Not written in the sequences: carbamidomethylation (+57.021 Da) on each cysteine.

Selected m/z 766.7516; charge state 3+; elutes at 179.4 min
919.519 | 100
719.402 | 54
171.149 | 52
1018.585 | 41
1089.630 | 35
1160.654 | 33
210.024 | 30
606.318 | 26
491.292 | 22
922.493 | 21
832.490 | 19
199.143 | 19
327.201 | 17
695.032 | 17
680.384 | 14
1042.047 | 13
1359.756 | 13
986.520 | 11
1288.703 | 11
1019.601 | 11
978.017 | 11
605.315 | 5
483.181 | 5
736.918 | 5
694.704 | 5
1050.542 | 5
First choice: VVQQNEQLAQAAVSIIDTSKR
Probability: 99%
Formula: C97H168N30O34
Theoretical neutral mass: 2297.2339 Da
Precursor error: -0.4 ppm
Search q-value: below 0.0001
Taxon: Pseudomonas putida
Order taken from the database: N5-Q7, T18-R21
Ion assignments:
mz,ion
919.519,y8
719.402,y6
171.149,a2
1018.585,y9
1089.630,y10
1160.654,y11
606.318,y5
491.292,y4
922.493,y17++
832.490,y7
199.143,b2
327.201,b3
680.384,y13++
1042.047,y19-NH3++
1359.756,y13
986.520,y18++
1288.703,y12
978.017,y18-NH3++
736.918,y14++
1050.542,y19++

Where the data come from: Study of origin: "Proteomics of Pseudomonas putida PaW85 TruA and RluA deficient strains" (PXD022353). Organism(s): Pseudomonas putida KT2440. Experimental condition: strain: PaW85 (KT2440 isogenic); material: whole cells; genotype: wild type; medium: M9 glucose + casamino acids; time: mid-log phase. Proteins were proteolysed with trypsin. The peptides were measured on LTQ Orbitrap XL.